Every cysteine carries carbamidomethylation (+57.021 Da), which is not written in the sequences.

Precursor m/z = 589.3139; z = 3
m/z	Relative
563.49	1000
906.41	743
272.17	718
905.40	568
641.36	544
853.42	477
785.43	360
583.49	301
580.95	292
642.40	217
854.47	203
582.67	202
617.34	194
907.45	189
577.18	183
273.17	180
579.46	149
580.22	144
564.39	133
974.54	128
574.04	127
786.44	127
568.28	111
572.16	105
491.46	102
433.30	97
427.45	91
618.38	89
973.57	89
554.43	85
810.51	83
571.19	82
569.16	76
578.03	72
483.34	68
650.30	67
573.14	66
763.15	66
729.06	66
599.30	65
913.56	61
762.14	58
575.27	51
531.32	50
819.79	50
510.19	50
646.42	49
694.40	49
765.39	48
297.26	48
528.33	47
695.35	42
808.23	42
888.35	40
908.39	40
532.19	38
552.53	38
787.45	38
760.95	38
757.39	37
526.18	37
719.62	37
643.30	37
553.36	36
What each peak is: 427.45 (y7^2+), 433.30 (b3), 491.46 (y8^2+), 554.43 (b10-H2O^2+), 563.49 (b10^2+), 583.49 (prec-H2O^3+), 599.30 (b5-H2O), 617.34 (b5), 618.38 (b5 13C), 641.36 (y5), 642.40 (y5 13C), 729.06 (b13^2+), 785.43 (b7), 786.44 (b7 13C), 810.51 (b14^2+), 853.42 (y7), 854.47 (y7 13C), 913.56 (b8)
Possible peptides:
#1 RYLPSPAKPDPSFYK, probability 0.99
Elemental formula: C84H124N20O22
Calculated mass: 1764.9199 Da
Precursor mass error: -0.0 ppm
Share of listed intensity explained: 43%
Bond coverage: 7 of 14
Protein's organism: Equus caballus
Neutral mass: 1764.920 Da

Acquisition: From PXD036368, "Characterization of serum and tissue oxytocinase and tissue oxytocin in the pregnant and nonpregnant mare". Source species: Equus caballus. Proteins were proteolysed with trypsin. Spectra were acquired on Orbitrap Fusion. Fragment masses are of low resolution, good to about 0.5 m/z.